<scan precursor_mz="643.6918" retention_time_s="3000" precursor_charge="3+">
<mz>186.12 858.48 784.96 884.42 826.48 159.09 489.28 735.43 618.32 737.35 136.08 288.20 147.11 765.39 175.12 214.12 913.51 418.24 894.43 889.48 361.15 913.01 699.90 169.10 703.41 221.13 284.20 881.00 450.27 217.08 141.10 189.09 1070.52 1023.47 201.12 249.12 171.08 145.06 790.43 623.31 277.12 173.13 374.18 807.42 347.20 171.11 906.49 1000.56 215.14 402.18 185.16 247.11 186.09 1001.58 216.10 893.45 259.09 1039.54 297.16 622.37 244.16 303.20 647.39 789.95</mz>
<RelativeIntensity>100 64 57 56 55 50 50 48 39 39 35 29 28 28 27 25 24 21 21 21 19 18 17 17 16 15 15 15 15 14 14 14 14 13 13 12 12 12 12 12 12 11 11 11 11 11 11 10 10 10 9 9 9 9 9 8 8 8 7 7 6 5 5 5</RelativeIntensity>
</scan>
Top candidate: NVM[+15.9949]VALREPSLGPVFGVK [90%]
Elemental formula: C87H145N23O24S
Mass error: -0.9 ppm
Intensity explained: 36%
Precursor neutral mass: 1928.054 Da
Residues whose order the peaks leave open: N1-V2, L6-L11, G12-V14, G16-V17
Assignments: 147.11 y_1, 186.12 a_2, 214.12 b_2, 284.20 internal VAL, 297.16 b_3-CH4SO, 303.20 y_3, 361.15 b_3, 450.27 y_4, 699.90 y_13²⁺, 703.41 y_7, 735.43 y_14²⁺, 784.96 y_15²⁺, 826.48 y_16-CH4SO²⁺, 858.48 y_16²⁺

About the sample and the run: The digestion used trypsin.